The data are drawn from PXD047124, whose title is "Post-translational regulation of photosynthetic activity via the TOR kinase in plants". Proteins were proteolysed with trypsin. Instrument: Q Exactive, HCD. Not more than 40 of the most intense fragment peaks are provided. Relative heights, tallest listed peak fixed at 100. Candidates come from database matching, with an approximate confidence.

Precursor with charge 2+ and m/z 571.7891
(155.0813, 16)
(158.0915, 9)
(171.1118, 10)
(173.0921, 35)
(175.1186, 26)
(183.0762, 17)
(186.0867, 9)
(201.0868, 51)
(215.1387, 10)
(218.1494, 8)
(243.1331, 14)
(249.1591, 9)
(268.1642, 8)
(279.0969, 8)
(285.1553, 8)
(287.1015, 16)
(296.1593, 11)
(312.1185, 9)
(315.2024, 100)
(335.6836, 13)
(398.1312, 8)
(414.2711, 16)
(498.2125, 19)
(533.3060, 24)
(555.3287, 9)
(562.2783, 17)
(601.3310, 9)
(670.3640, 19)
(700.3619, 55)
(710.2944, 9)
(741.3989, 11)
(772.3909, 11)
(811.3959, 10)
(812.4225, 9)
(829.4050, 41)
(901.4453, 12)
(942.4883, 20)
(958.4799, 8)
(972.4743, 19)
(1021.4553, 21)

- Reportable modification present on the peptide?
  Nope.

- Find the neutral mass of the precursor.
  1141.564 Da, found by subtracting 1.00728 from the m/z and multiplying the difference by 2.

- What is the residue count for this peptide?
  Its length is 11 residues.

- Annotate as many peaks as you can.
  173.09 is a2, 183.08 is b2-H2O, 201.09 is b2, 215.14 is int(LE-CO), 218.15 is y2, 243.13 is int(LE), 268.16 is int(VPA), 296.16 is b3-H2O, 315.20 is y3, 414.27 is y4, 700.36 is y7, 811.40 is y8-H2O, 829.41 is y8, 942.49 is y9

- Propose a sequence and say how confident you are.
  1) EALEGNDVPAK - 0.99